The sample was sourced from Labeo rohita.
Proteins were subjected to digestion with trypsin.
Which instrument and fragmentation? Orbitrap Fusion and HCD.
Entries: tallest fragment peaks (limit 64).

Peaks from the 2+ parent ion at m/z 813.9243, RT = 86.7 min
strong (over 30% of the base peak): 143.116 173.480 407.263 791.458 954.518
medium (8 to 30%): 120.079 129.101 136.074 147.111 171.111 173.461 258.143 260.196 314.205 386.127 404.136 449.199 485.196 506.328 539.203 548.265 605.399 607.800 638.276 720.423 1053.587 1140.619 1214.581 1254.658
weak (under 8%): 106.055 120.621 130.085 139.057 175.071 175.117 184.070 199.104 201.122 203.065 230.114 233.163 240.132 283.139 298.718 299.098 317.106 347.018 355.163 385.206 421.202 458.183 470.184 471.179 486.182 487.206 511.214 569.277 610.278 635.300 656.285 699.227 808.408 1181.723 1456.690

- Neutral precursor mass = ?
  1625.834 Da, from (m/z − 1.00728) × 2.

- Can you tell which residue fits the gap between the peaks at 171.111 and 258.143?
  The residue matching the gap of 87.032 is serine (S), residue mass 87.032.

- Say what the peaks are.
  147.111,y1+
260.196,y2+
407.263,y3+
506.328,y4+
605.399,y5+
720.423,y6+
791.458,y7+
954.518,y8+
1053.587,y9+
1140.619,y10+
1254.658,y11+
171.111,b2+
258.143,b3+
487.206,b5+
129.101,y1-H2O+
130.085,y1-NH3+
240.132,b3-H2O+
355.163,b4-H2O+
470.184,b5-NH3+
656.285,b7-NH3+
143.116,a2+
175.071,int SD-CO
201.122,int LS
203.065,int SD
299.098,int SDN-H2O
317.106,int SDN
385.206,int ADVV
404.136,int SDNS
421.202,int SVYA
449.199,int VYAD
120.079,imm. F
136.074,imm. Y

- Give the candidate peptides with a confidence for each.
  GLSDNSVYADVVFLK - near certain, 99%

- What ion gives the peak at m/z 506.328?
  The peak at m/z 506.328 comes from y4+, that is, the last 4 residues (VFLK), charge 1+.

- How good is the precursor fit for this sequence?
  The computed m/z is 813.9223; the error is therefore +2.4 ppm.

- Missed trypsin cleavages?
  Missed sites: 0.

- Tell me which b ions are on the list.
  b2, b3 and b5.